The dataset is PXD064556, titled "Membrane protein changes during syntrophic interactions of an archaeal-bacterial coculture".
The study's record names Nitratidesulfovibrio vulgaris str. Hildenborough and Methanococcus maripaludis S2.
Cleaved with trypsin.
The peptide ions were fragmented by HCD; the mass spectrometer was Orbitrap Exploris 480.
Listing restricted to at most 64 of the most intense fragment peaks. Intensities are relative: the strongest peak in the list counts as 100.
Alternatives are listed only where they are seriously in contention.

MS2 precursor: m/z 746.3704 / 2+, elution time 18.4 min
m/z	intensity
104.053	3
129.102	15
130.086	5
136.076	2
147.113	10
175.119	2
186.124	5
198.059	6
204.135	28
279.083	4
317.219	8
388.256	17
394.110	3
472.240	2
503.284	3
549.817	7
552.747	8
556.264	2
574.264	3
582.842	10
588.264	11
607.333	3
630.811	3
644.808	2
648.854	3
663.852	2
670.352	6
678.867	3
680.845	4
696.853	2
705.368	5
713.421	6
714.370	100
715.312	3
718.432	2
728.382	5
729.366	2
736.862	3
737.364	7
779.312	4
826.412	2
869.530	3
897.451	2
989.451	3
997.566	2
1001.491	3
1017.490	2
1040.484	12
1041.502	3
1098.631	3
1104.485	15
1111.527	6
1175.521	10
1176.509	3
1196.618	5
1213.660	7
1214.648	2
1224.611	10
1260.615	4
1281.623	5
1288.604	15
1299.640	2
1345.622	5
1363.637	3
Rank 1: MM(ox)DTQRPLDALGK [highly likely, 90%] / M(ox)MDTQRPLDALGK [less likely, 5%]
Mods: oxidation on M2; Calculated mass: 1490.7221 Da; Error: +2.8 ppm; Matched intensity: 81%; Protein match: Putative snRNP Sm-like protein (MMP1148, Q6LY45); Residues: 1-13; Precursor neutral mass: 1490.726 Da; Order taken from the database: T4-Q5, P7-L8
Peak labels, taking the likeliest candidate:
- 104.053: Imm-M
- 129.102: y1-H2O
- 130.086: y1-NH3
- 147.113: y1
- 186.124: y2-H2O
- 204.135: y2
- 279.083: b2
- 317.219: y3
- 388.256: y4
- 394.110: b3
- 503.284: y5
- 549.817: y10++
- 552.747: b9++
- 588.264: b10++
- 607.333: y11++
- 644.808: b11++
- 648.854: y12-CH4SO++
- 680.845: y12++
- 713.421: y7
- 714.370: prec-CH4SO++
- 737.364: prec-H2O++
- 779.312: b6
- 869.530: y8
- 989.451: b8
- 1040.484: b9-CH4SO
- 1098.631: y10
- 1104.485: b9
- 1111.527: b10-CH4SO
- 1175.521: b10
- 1196.618: y11-NH3
- 1213.660: y11
- 1224.611: b11-CH4SO
- 1260.615: a11
- 1281.623: b12-CH4SO
- 1288.604: b11
- 1345.622: b12